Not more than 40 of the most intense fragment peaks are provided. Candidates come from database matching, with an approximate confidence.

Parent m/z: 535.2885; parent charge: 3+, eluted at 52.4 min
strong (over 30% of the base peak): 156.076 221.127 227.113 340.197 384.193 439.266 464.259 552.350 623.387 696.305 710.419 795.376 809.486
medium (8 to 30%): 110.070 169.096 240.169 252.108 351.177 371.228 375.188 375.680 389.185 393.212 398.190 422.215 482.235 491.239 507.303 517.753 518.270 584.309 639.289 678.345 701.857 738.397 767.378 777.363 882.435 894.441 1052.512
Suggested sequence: GATGHSQGVVSALVIAH, firm
Modified residues: none
Molecular formula: C69H114N22O22
Theoretical neutral mass: 1602.8478 Da
Precursor mass error: -2.6 ppm
Intensity explained: 65%
Cleavages seen: 11 of 16
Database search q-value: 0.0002
Precursor neutral mass: 1602.844 Da
Peptide ends: one end was not made by the enzyme
Order not shown by the fragments: G1-A2, T3-Q7
Labelled peaks: 110.070 Imm-H, 156.076 y1, 227.113 y2, 340.197 y3, 371.228 int. VSAL, 389.185 b9-H2O 2+, 398.190 b9 2+, 439.266 y4, 482.235 b11-H2O 2+, 491.239 b11 2+, 517.753 b12-H2O 2+, 552.350 y5, 623.387 y6, 639.289 b7, 696.305 b8, 710.419 y7, 738.397 y15 2+, 767.378 a9, 777.363 b9-H2O, 795.376 b9, 809.486 y8, 894.441 b10, 1052.512 b12

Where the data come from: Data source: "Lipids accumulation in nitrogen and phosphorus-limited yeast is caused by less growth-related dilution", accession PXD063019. The study's record names Yarrowia lipolytica and Rhodotorula toruloides. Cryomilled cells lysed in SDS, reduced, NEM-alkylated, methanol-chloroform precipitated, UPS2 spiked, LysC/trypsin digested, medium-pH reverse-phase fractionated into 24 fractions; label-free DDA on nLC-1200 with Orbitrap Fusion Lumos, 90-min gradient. For digestion, trypsin was used. The spectra were recorded with HCD fragmentation.